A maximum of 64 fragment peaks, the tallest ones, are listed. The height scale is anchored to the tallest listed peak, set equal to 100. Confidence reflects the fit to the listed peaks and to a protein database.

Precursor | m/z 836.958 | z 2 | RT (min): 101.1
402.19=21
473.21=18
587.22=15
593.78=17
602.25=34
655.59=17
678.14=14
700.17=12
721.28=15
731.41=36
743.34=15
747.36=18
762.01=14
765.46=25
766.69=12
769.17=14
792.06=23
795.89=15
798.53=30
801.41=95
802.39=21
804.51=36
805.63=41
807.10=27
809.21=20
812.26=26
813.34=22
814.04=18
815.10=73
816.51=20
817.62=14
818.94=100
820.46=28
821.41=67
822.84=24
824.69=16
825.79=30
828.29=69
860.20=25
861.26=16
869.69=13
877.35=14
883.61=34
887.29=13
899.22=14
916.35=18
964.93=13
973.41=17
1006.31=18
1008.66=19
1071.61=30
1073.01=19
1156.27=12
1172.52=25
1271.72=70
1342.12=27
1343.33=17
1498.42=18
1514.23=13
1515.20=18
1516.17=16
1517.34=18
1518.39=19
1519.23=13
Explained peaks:
m/z 700.17: y6
m/z 1071.61: y9 +EEL
m/z 1271.72: y11 +AE
m/z 473.21: b3 +(+229.16)-TAA
m/z 602.25: b4 +E
m/z 731.41: b5 +E
m/z 973.41: b7 +EL
m/z 1172.52: b9 +QA
m/z 402.19: y3 or b2
m/z 828.29: precursor-H2O^2
Ranking:
  (+229.16)-TAAEEELQAVVQR, firm
Modified residues: a TMT 6/10/11-plex tag on the N-terminus
Chemical formula: C68[13C]4H122N19[15N]O25
Calculated monoisotopic mass: 1671.8995 Da
Share of listed intensity explained: 20%
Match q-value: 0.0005
Source protein: Golgb1 protein (Golgb1, B2RWW2)
Organism: Mus musculus
Measured neutral mass: 1671.901 Da

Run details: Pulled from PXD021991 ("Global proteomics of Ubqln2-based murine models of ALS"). Organisms in this study: Homo sapiens and Mus musculus. The sample: material: hippocampus; tmt channels: Ubqln2 knockout and wild type littermates mixed; method: TMT10-plex SPS-MS3, Orbitrap Fusion; fraction: 6. Digestion protease: trypsin. MS2 fragmentation method: CID. Fragments were measured at unit resolution, so match them within 0.5 m/z.